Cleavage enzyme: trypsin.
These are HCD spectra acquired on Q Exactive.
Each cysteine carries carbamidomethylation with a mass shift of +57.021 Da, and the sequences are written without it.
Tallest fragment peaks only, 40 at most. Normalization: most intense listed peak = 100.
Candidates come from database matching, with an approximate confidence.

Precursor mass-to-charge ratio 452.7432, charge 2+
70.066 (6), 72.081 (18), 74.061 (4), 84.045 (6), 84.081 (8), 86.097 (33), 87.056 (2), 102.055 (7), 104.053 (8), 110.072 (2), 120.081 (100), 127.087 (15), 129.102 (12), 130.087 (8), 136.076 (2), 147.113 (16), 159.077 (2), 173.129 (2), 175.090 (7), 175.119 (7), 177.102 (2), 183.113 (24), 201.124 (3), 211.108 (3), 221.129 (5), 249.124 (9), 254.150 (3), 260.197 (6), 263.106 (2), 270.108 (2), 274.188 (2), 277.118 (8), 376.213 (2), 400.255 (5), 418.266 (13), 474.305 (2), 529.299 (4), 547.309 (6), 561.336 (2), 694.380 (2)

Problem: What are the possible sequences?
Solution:
  [Gln->pyro-Glu]-QVFEGTLK - confident, 99%

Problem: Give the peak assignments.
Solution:
* 147.113 = y1
* 260.197 = y2
* 418.266 = y4
* 547.309 = y5
* 694.380 = y6
* 211.108 = b2
* 129.102 = y1-H2O
* 130.087 = y1-NH3
* 400.255 = y4-H2O
* 201.124 = y4-NH3^2
* 529.299 = y5-H2O
* 84.045 = a1
* 183.113 = a2
* 159.077 = GT internal
* 249.124 = FE-CO internal
* 277.118 = FE internal
* 72.081 = immonium V
* 74.061 = immonium T
* 84.081 = immonium K-NH3
* 86.097 = immonium L/I
* 102.055 = immonium E
* 120.081 = immonium F

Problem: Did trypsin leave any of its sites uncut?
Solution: Zero missed sites.

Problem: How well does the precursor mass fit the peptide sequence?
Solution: Error +1.8 ppm vs. calculated m/z 452.7424.

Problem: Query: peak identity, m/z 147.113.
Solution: m/z 147.113 represents y1, namely the last residue (K), charge 1+.